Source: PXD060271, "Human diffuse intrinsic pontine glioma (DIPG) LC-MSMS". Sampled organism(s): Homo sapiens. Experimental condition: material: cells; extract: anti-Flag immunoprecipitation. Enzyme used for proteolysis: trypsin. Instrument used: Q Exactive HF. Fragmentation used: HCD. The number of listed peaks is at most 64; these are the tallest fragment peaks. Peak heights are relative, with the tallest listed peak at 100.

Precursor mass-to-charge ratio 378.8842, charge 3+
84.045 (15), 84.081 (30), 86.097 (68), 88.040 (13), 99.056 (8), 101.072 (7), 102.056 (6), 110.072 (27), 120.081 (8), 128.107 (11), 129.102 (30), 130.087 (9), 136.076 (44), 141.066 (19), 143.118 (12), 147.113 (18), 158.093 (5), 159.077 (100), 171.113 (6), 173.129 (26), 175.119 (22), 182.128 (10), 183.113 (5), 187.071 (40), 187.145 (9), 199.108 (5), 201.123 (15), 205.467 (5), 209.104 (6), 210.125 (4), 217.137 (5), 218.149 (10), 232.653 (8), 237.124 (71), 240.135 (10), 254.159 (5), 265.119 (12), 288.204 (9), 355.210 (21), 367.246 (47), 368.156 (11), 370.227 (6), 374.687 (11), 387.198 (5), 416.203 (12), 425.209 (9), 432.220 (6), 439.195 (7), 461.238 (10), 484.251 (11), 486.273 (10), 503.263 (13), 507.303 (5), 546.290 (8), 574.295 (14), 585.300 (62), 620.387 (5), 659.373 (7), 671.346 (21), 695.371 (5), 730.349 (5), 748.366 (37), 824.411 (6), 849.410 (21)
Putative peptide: RPLPPAAQER (very high, 99%)
Modifications: none
Calculated monoisotopic mass: 1133.6305 Da
Error: +0.2 ppm
Explained intensity: 22%
Bond coverage: 7 of 9
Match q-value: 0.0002
From protein: Thymidylate synthase (TYMS, P04818)
Residues: 11-20
Protein's organism: Homo sapiens
Measured neutral mass: 1133.631 Da
Labelled peaks:
84.045 15 Imm-E-H2O
84.081 30 ?
86.097 68 Imm-L/I
88.040 13 ?
99.056 8 ?
101.072 7 Imm-Q
102.056 6 Imm-E
110.072 27 ?
120.081 8 ?
128.107 11 ?
129.102 30 ?
130.087 9 ?
136.076 44 ?
141.066 19 ?
143.118 12 ?
147.113 18 ?
158.093 5 y1-NH3
159.077 100 ?
171.113 6 ?
173.129 26 ?
175.119 22 y1
182.128 10 ?
183.113 5 ?
187.071 40 ?
187.145 9 ?
199.108 5 ?
201.123 15 ?
205.467 5 ?
209.104 6 ?
210.125 4 ?
217.137 5 ?
218.149 10 ?
232.653 8 b4++
237.124 71 ?
240.135 10 ?
254.159 5 b2
265.119 12 ?
288.204 9 ?
355.210 21 ?
367.246 47 b3
368.156 11 ?
370.227 6 ?
374.687 11 ?
387.198 5 ?
416.203 12 ?
425.209 9 ?
432.220 6 y3
439.195 7 ?
461.238 10 ?
484.251 11 ?
486.273 10 ?
503.263 13 y4
507.303 5 ?
546.290 8 ?
574.295 14 y5
585.300 62 ?
620.387 5 ?
659.373 7 ?
671.346 21 y6
695.371 5 ?
730.349 5 ?
748.366 37 ?
824.411 6 ?
849.410 21 ?